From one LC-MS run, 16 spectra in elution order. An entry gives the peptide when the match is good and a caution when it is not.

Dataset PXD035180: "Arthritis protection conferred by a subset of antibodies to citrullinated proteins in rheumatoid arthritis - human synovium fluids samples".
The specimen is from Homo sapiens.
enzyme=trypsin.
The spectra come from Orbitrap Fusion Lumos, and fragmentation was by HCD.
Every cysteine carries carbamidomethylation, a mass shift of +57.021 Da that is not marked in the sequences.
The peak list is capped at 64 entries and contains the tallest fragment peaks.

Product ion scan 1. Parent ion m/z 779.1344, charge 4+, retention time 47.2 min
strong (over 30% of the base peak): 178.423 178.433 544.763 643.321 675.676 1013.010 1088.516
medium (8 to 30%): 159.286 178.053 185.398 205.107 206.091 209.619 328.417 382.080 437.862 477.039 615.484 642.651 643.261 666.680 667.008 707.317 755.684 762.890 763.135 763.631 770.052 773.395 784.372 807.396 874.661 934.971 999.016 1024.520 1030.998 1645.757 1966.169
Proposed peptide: TSAGTRQPQFISRDWHGVPGQVDAAM[+15.9949]AGR as its M+1 isotope
How sure: about even, 60%
Next best: anything else (about even, 40%)
Fragment annotation: 707.317 y7+; 1088.516 y11+; 544.763 y11++; 784.372 y15++; 773.395 b14++; 934.971 b16++; 642.651 b17+++; 1013.010 b18++; 675.676 b18+++; 643.321 y7-CH4SO+; 1024.520 y11-CH4SO+; 762.890 p-CH4SO++++; 763.135 p-CH4SO++++ iso1

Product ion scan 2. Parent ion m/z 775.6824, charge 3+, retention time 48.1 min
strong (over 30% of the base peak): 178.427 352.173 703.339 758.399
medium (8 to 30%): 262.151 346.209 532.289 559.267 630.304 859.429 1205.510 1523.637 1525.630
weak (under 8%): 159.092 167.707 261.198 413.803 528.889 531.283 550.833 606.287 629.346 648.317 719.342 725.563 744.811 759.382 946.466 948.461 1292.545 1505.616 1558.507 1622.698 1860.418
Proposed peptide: unknown

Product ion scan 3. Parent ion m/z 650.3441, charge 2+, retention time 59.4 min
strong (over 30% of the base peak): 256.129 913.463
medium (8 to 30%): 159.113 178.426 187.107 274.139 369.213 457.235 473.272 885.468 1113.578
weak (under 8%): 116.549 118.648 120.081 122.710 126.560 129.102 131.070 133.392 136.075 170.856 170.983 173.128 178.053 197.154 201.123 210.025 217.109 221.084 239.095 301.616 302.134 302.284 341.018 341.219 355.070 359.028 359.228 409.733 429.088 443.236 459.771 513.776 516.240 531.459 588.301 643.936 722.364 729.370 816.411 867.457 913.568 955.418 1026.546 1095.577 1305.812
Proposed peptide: SVSLPS[+27.9949]LDPASAK
How sure: more likely than not, 75%
Next best: anything else (less likely, 25%)
Fragment annotation: 473.272 y5+; 588.301 y6+; 816.411 y8+; 913.463 y9+; 457.235 y9++; 1026.546 y10+; 513.776 y10++; 1113.578 y11+; 187.107 b2+; 274.139 b3+; 129.102 y1-H2O+; 201.123 y2-NH3+; 1095.577 y11-H2O+; 256.129 b3-H2O+; 369.213 b4-H2O+; 159.113 a2+

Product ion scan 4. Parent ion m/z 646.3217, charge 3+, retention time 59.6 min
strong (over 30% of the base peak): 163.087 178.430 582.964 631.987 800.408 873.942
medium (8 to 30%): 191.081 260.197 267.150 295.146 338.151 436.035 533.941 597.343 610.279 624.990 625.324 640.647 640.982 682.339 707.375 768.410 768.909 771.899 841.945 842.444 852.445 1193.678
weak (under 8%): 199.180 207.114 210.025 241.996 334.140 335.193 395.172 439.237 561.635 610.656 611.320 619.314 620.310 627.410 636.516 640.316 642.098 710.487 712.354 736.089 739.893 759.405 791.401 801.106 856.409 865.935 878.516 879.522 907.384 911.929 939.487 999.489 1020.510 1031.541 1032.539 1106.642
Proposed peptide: [+43.0058]-FFGEGTKKM[+15.9949]GLAFESTK
How sure: highly likely, 85%
Next best: anything else (less likely, 15%)
Fragment annotation: 335.193 y3+; 682.339 y6+; 852.445 y8+; 999.489 y9+; 707.375 y13++; 771.899 y14++; 800.408 y15++; 533.941 y15+++; 873.942 y16++; 582.964 y16+++; 191.081 b1+; 338.151 b2+; 395.172 b3+; 739.893 y14-CH4SO++; 768.410 y15-CH4SO++; 791.401 y15-H2O++; 841.945 y16-CH4SO++; 619.314 b11-H2O++; 163.087 a1+; 624.990 p-CH4SO+++; 640.316 p-H2O+++; 640.647 p-NH3+++; 334.140 int. FGE; 625.324 p-CH4SO+++ iso1; 640.982 p-NH3+++ iso1; 768.909 y15-CH4SO++ iso1; 842.444 y16-CH4SO++ iso1

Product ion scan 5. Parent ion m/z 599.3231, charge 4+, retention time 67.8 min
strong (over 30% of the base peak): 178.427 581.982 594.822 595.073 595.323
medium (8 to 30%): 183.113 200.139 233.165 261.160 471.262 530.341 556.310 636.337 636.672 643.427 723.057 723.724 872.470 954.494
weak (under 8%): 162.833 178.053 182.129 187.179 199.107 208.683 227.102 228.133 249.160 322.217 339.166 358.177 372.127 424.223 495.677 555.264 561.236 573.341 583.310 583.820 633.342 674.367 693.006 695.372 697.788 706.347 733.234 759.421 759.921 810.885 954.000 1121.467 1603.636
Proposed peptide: QVFLYPEKDEPT[+27.9949]YILNIKR
How sure: less likely, 35%
Next best: anything else (more likely than not, 65%)
Fragment annotation: 530.341 y4+; 643.427 y5+; 322.217 y5++; 573.341 y9++; 695.372 y11++; 759.421 y12++; 872.470 y14++; 581.982 y14+++; 954.000 y15++; 636.337 y15+++; 723.057 y17+++; 228.133 b2+; 358.177 b3-NH3+; 471.262 b4-NH3+; 633.342 b5-H2O+; 810.885 b13-H2O++; 200.139 a2+; 594.822 p-H2O++++; 595.073 p-NH3++++; 199.107 int. PE-CO; 227.102 int. PE; 233.165 int. FL-CO; 261.160 int. FL; 424.223 int. FLY; 595.323 p-NH3++++ iso1; 636.672 y15+++ iso1; 759.921 y12++ iso1; 954.494 y15++ iso1

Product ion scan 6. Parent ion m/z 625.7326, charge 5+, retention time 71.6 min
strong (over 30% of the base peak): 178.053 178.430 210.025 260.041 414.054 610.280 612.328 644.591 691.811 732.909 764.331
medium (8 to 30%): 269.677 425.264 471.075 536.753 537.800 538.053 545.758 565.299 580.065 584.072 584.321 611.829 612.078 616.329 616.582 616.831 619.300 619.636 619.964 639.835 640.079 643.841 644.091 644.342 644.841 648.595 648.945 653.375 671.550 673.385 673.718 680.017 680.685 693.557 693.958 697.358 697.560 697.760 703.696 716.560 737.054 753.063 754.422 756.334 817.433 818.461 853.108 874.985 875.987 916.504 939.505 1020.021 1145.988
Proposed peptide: ATAGFRNVVVACENGLPVHLDQSIFRRP as its M+1 isotope
How sure: highly likely, 90%
Fragment annotation: 732.909 y12++; 874.985 y15++; 939.505 y16++; 680.017 y17+++; 703.696 y18+++; 817.433 b8+; 916.504 b9+

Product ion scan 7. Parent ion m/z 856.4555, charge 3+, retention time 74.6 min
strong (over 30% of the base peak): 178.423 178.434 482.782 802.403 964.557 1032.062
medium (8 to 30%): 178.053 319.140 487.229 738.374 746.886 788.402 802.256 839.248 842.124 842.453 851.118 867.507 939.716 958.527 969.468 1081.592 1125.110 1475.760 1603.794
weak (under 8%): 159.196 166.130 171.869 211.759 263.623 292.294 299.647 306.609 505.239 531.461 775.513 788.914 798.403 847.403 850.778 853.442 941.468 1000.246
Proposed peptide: [+43.0058]-FQSVFTVTRQTHQPPAPNSLIR
How sure: less likely, 35%
Next best: anything else (more likely than not, 65%)
Fragment annotation: 867.507 y8+; 964.557 y9+; 482.782 y9++; 958.527 y17++; 1032.062 y18++; 1081.592 y19++; 1125.110 y20++; 319.140 b2+; 505.239 b4+; 738.374 b12++; 1603.794 b13+; 802.403 b13++; 487.229 b4-H2O+; 850.778 p-NH3+++

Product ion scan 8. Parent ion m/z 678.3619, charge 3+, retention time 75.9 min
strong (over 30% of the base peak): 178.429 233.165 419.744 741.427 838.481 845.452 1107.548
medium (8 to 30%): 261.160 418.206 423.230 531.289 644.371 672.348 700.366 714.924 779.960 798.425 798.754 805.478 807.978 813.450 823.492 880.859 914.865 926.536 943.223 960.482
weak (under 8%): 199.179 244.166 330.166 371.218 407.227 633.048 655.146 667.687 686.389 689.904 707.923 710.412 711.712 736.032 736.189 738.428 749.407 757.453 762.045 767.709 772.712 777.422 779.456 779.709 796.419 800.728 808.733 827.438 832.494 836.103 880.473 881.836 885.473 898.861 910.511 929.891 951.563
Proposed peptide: SAKIEGNLIFDPNNYLPK
How sure: highly likely, 90%
Fragment annotation: 244.166 y2+; 845.452 y7+; 423.230 y7++; 960.482 y8+; 1107.548 y9+; 700.366 b7+; 813.450 b8+; 407.227 b8++; 926.536 b9+; 796.419 b8-NH3+

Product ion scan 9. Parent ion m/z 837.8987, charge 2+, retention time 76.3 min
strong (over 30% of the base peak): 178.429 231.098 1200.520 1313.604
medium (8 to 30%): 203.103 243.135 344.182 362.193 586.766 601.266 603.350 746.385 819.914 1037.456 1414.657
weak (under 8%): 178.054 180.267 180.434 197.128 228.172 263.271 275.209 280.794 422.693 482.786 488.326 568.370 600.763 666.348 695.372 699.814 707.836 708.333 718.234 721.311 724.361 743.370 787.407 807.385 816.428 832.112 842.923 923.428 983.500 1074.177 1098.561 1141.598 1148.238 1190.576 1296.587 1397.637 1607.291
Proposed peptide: KVFLDCCNYITEL
How sure: almost certain, 99%
Fragment annotation: 362.193 y3+; 228.172 b2+; 488.326 b4+; 603.350 b5+; 1037.456 b8+; 1200.520 b9+; 600.763 b9++; 1313.604 b10+; 1414.657 b11+; 707.836 b11++; 243.135 y2-H2O+; 344.182 y3-H2O+; 1296.587 b10-NH3+; 1397.637 b11-NH3+; 203.103 int. TE-CO; 231.098 int. TE; 708.333 b11++ iso1

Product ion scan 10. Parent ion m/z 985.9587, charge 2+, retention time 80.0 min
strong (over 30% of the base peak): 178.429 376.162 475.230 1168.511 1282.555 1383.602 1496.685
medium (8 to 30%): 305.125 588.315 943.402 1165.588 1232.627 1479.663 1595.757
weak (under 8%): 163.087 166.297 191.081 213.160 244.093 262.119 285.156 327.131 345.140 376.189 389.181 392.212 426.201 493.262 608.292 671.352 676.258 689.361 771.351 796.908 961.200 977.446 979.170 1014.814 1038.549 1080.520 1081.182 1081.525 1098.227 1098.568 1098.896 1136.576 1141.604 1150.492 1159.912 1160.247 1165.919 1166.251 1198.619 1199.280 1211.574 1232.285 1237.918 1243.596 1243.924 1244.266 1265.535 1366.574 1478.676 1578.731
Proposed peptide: [+43.0058]-FNAVLTNPQGDYDTSTGK
How sure: highly likely, 90%
Fragment annotation: 392.212 y4+; 493.262 y5+; 608.292 y6+; 771.351 y7+; 943.402 y9+; 1168.511 y11+; 1282.555 y12+; 1383.602 y13+; 1496.685 y14+; 1595.757 y15+; 191.081 b1+; 305.125 b2+; 376.162 b3+; 475.230 b4+; 588.315 b5+; 689.361 b6+; 1150.492 y11-H2O+; 1265.535 y12-NH3+; 1366.574 y13-NH3+; 1479.663 y14-NH3+; 1578.731 y15-NH3+; 671.352 b6-H2O+; 163.087 a1+; 977.446 p-NH3++; 213.160 int. VL; 285.156 int. NAV; 676.258 int. PQGDYD

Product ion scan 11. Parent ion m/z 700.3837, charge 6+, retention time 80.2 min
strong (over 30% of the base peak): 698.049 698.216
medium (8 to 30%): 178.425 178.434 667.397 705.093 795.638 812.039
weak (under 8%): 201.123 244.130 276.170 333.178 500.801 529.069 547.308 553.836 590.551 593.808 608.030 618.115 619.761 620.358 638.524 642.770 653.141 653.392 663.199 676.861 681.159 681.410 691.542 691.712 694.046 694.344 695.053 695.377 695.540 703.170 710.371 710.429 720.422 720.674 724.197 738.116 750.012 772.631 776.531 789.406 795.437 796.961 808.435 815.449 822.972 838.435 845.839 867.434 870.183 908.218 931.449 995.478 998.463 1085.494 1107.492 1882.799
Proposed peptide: FKPIRTGISPLALIKGM[+15.9949]TRPLSTLISSSQSCQYTLDAK as its M+2 isotope
How sure: about even, 55%
Next best: anything else (about even, 45%)
Fragment annotation: 333.178 y3+; 547.308 y5+; 710.371 y6+; 838.435 y7+; 998.463 y8+; 1085.494 y9+; 276.170 b2+; 500.801 b9++; 870.183 b24+++; 201.123 y2-NH3+

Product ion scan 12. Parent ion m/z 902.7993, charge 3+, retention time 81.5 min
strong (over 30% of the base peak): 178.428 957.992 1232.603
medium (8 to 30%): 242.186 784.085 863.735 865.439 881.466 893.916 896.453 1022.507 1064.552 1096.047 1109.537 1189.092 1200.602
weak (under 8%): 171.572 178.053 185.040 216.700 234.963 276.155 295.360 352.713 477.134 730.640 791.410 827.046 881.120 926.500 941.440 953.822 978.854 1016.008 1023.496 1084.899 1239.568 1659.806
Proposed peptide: LKSWFEPLVEDM[+15.9949]QRQWAGLVEK as its M+1 isotope
How sure: more likely than not, 70%
Next best: LKSWFEPLVEDMQRQW[+15.9949]AGLVEK as its M+1 isotope (less likely, 15%)
Too few site-determining ions to place the modification firmly.
Fragment annotation under the best match: 276.155 y2+; 957.992 y16++; 1022.507 y17++; 1096.047 y18++; 1189.092 y19++; 1232.603 y20++; 242.186 b2+; 791.410 b6+; 1109.537 b18++; 1200.602 y20-CH4SO++; 896.453 p-H2O+++

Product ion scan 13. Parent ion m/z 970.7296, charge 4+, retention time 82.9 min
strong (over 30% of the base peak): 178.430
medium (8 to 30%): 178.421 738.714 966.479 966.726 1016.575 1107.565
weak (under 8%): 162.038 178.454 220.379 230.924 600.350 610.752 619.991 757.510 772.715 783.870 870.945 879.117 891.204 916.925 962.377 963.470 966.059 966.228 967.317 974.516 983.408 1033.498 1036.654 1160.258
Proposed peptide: SSNNPHSPIVEEFQVPYNKLQVIFKSDFSNEER as its M+1 isotope
How sure: about even, 55%
Next best: anything else (about even, 45%)
Fragment annotation: 983.408 y8+; 1107.565 y18++; 738.714 y18+++; 1033.498 b10+; 783.870 b14++; 963.470 b17++; 966.228 p-NH3++++; 966.479 p-NH3++++ iso1; 966.726 p-NH3++++ iso2

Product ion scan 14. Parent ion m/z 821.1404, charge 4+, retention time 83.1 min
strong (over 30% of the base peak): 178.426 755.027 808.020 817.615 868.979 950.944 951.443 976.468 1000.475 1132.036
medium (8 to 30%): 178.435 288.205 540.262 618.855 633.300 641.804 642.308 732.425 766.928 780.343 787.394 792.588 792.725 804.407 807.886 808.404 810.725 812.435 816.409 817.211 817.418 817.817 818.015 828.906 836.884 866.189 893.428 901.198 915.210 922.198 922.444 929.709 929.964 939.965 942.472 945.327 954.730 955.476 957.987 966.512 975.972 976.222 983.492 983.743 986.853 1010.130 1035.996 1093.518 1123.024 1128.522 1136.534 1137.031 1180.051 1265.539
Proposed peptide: QRPPDLDTSSNAVDLLFFTDES[+27.9949]GDSRGWK
How sure: less likely, 15%
Next best: QRPPDLDTSSNAVDLLFFTDESGDS[+27.9949]RGWK (less likely, 15%); QRPPDLDTSSNAVDLLFFT[+27.9949]DESGDSRGWK (less likely, 5%); anything else (more likely than not, 65%)
Too few site-determining ions to place the modification firmly.
Fragment annotation under the best match: 1265.539 y11+; 780.343 y13++; 836.884 y14++; 893.428 y15++; 950.944 y16++; 1000.475 y17++; 1035.996 y18++; 1136.534 y20++; 1180.051 y21++; 641.804 b12++; 787.394 y7-H2O+; 804.407 b7-H2O+; 540.262 b10-H2O++; 633.300 b12-NH3++; 642.308 b12++ iso1; 951.443 y16++ iso1; 1137.031 y20++ iso1

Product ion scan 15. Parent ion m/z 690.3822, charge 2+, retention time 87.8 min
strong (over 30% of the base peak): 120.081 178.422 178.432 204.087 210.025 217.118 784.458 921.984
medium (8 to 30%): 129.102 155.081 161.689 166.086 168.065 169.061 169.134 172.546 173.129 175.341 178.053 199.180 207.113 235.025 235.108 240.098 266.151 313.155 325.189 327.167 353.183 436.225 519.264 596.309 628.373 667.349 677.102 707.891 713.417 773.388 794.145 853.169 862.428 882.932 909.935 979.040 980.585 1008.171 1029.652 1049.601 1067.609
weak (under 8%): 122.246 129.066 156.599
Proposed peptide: GVKLTDVAPVSFF
How sure: more likely than not, 80%
Next best: anything else (less likely, 20%)
Fragment annotation: 166.086 y1+; 313.155 y2+; 596.309 y5+; 667.349 y6+; 713.417 b7+; 784.458 b8+; 980.585 b10+; 1067.609 b11+; 1049.601 b11-H2O+; 129.102 a2+; 120.081 imm. F

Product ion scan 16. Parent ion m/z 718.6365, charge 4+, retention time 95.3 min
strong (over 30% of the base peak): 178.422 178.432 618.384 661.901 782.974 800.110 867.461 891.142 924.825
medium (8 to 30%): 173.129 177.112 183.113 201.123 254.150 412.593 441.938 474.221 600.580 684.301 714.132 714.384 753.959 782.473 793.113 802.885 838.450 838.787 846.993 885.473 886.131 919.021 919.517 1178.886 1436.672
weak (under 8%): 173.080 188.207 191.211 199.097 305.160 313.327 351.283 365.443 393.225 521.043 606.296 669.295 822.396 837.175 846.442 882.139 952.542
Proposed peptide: VTASDPLDTLGSEGALSPGGVASLLRLPR, carrying a sodium ion in place of a proton (+21.982 Da) at an undetermined site
How sure: about even, 40%
Next best: anything else (about even, 60%)
Fragment annotation: 618.384 y12++; 412.593 y12+++; 661.901 y13++; 753.959 y15++; 782.473 y16++; 846.993 y17++; 919.021 y19++; 800.110 y24+++; 838.450 y25+++; 867.461 y26+++; 891.142 y27+++; 924.825 y28+++; 201.123 b2+; 474.221 b5+; 183.113 b2-H2O+; 254.150 b3-H2O+; 173.129 a2+; 714.132 p-H2O++++; 714.384 p-NH3++++; 782.974 y16++ iso1; 838.787 y25+++ iso1; 919.517 y19++ iso1